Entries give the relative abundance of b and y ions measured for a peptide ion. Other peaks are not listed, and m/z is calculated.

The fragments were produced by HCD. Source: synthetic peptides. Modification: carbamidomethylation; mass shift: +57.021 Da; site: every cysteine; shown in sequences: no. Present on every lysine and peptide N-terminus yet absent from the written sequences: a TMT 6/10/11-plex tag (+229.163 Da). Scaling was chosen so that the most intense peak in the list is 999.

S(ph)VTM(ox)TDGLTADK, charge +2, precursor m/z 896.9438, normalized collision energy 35
376.276(999) [y1]
397.169(190) [b1]
491.303(200) [y2]
562.340(190) [y3]
597.285(10) [b3]
663.387(240) [y4]
776.472(50) [y5]
833.493(549) [y6]
948.520(160) [y7]
960.395(20) [b6]
1049.568(110) [y8]
1196.603(10) [y9]
1297.651(20) [y10]

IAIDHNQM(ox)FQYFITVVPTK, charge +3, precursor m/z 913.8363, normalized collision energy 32
287.692(30) [y3^2]
343.254(40) [b1]
376.276(130) [y1]
390.234(20) [b5^2]
414.291(20) [b2]
447.256(60) [b6^2]
477.323(50) [y2]
511.285(150) [b7^2]
527.375(30) [b3]
574.376(999) [y3]
584.803(200) [b8^2]
642.402(80) [b4]
658.337(140) [b9^2]
673.445(370) [y4]
722.366(430) [b10^2]
772.513(100) [y5]
779.461(60) [b5]
803.898(420) [b11^2]
873.561(250) [y6]
877.432(250) [b12^2]
893.504(60) [b6]
933.974(70) [b13^2]
984.498(40) [b14^2]
986.645(120) [y7]
1021.563(50) [b7]
1133.713(60) [y8]
1168.598(20) [b8]
1296.776(40) [y9]
1315.667(20) [b9]
1424.835(10) [y10]
1443.725(10) [b10]

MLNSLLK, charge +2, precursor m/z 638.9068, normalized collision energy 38
361.211(999) [b1]
376.276(909) [y1]
474.295(440) [b2]
489.360(529) [y2]
588.338(350) [b3]
602.444(240) [y3]
675.370(400) [b4]
689.476(320) [y4]
788.454(410) [b5]
803.519(390) [y5]
901.538(260) [b6]
916.603(350) [y6]

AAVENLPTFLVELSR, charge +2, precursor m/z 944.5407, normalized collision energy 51
175.119(380) [y1]
262.151(100) [y2]
301.207(999) [b1]
372.244(969) [b2]
375.235(140) [y3]
471.313(490) [b3]
504.278(40) [y4]
600.355(539) [b4]
603.346(20) [y5]
714.398(729) [b5]
716.430(20) [y6]
827.482(210) [b6]
863.499(20) [y7]
924.535(10) [b7]
964.546(10) [y8]
1025.583(20) [b8]
1061.599(30) [y9]

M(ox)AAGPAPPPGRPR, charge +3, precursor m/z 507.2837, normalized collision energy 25
175.119(30) [y1]
272.172(30) [y2]
291.677(50) [y5^2]
340.204(260) [y6^2]
377.206(20) [b1]
388.730(999) [y7^2]
448.243(10) [b2]
472.775(20) [y9^2]
485.294(20) [y4]
501.286(40) [y10^2]

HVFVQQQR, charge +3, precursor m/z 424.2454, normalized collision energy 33
175.119(190) [y1]
184.118(90) [b1^2]
233.652(100) [b2^2]
280.151(20) [y4^2]
303.178(100) [y2]
307.187(190) [b3^2]
356.721(40) [b4^2]
367.229(999) [b1]
403.219(20) [y6^2]
420.750(20) [b5^2]
431.236(320) [y3]
466.298(999) [b2]
559.295(719) [y4]
613.366(460) [b3]
658.363(500) [y5]
712.434(70) [b4]
805.432(140) [y6]

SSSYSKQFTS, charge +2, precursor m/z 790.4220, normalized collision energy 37
106.050(23) [y1]
207.098(69) [y2]
317.202(436) [b1]
404.234(321) [b2]
491.266(459) [b3]
549.813(562) [b6^2]
613.843(999) [b7^2]
654.330(471) [b4]
687.377(655) [b8^2]
737.901(528) [b9^2]
741.362(413) [b5]
839.482(230) [y5]
926.514(448) [y6]
1089.578(184) [y7]
1176.610(195) [y8]
1226.678(57) [b7]
1263.642(264) [y9]

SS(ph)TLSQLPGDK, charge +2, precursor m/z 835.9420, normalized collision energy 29
317.202(130) [b1]
376.276(799) [y1]
484.201(70) [b2]
487.279(110) [y7^2]
491.303(30) [y2]
548.324(50) [y3]
645.377(999) [y4]
698.332(40) [b4]
758.461(160) [y5]
886.520(60) [y6]
913.423(30) [b6]
973.552(150) [y7]
1026.507(150) [b7]
1086.636(60) [y8]
1187.683(50) [y9]
1295.608(70) [b10]

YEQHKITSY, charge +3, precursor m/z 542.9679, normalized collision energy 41
182.081(80) [y1]
269.113(70) [y2]
393.234(160) [b1]
394.200(250) [b4^2]
522.276(509) [b2]
572.829(230) [b5^2]
629.371(20) [b6^2]
650.335(999) [b3]
787.394(60) [b4]
840.503(50) [y5]

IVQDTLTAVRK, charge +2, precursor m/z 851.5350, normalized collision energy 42
343.254(999) [b1]
376.276(529) [y1]
442.323(320) [b2]
509.335(70) [y7^2]
532.377(70) [y2]
570.381(120) [b3]
631.445(30) [y3]
663.901(20) [b10^2]
680.411(30) [y10^2]
685.408(340) [b4]
702.482(80) [y4]
803.530(70) [y5]
899.540(100) [b6]
916.614(50) [y6]
1017.662(350) [y7]
1071.625(50) [b8]
1132.689(90) [y8]
1170.693(40) [b9]
1260.747(110) [y9]
1359.816(180) [y10]

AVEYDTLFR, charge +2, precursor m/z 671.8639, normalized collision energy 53
175.119(899) [y1]
301.207(999) [b1]
322.187(140) [y2]
400.276(460) [b2]
435.271(50) [y3]
529.318(529) [b3]
536.319(170) [y4]
692.382(60) [b4]
807.409(230) [b5]
814.409(10) [y6]

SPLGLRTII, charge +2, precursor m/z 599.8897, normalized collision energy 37
245.186(71) [y2]
317.202(999) [b1]
427.276(500) [b6^2]
477.800(214) [b7^2]
527.339(285) [b3]
534.342(214) [b8^2]
584.361(428) [b4]
672.440(71) [y6]
697.445(214) [b5]
882.577(642) [y8]

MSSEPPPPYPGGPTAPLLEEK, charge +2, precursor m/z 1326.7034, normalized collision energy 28
361.211(20) [b1]
376.276(60) [y1]
448.243(10) [b2]
505.318(20) [y2]
535.275(40) [b3]
634.361(20) [y3]
664.317(420) [b4]
747.445(20) [y4]
761.370(200) [b5]
858.423(60) [b6]
897.996(90) [y15^2]
946.522(80) [y16^2]
955.476(20) [b7]
957.582(70) [y6]
995.048(999) [y17^2]
1028.619(10) [y7]
1146.602(10) [y20^2]
1215.592(160) [b9]
1226.719(30) [y9]
1283.741(20) [y10]
1437.815(160) [y12]
1695.825(20) [b15]
1697.931(20) [y14]
1794.984(20) [y15]
1892.037(20) [y16]
1989.089(40) [y17]

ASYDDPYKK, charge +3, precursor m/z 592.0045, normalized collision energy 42
301.207(150) [b1]
367.270(30) [y2^2]
376.276(190) [y1]
388.239(110) [b2]
448.802(40) [y3^2]
497.328(999) [y4^2]
551.303(50) [b3]
554.842(70) [y5^2]
666.330(210) [b4]
693.887(10) [y7^2]
699.869(20) [b8^2]
733.534(20) [y2]
737.403(30) [y8^2]
781.357(539) [b5]
896.597(10) [y3]
993.650(30) [y4]